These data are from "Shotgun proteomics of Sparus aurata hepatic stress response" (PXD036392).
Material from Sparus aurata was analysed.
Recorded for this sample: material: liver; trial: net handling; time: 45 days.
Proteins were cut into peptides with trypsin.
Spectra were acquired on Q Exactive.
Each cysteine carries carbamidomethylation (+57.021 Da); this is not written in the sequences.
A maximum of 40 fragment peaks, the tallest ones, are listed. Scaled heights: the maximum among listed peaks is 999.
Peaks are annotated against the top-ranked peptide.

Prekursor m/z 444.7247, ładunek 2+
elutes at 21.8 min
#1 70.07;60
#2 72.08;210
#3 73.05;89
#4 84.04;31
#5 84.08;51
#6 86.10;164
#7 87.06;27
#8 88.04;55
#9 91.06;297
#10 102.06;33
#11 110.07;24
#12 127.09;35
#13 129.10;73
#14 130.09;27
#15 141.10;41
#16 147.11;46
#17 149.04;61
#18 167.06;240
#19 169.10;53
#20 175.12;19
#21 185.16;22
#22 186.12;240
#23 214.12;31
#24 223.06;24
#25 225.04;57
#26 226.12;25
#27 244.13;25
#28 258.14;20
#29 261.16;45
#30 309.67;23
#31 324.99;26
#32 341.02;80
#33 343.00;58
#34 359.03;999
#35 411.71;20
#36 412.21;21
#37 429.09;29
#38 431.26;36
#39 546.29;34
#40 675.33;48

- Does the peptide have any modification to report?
  None.

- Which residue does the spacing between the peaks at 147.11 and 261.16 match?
  The two peaks differ by 114.05; this matches asparagine (N), residue mass 114.04.

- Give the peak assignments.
  y1 +K 147.11, y2 +N 261.16, y4 +GL 431.26, y5 +D 546.29, y6 +E 675.33, b2 +NV 214.12, y1-18 129.10, y1-17 130.09, y2-17 244.13, a1 87.06, a2 186.12, imm. V 72.08, imm. E-18 84.04, imm. K-17 84.08, imm. L/I 86.10, imm. D 88.04, imm. E 102.06

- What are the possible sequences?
  NVEDGLNK
Estimated confidence: secure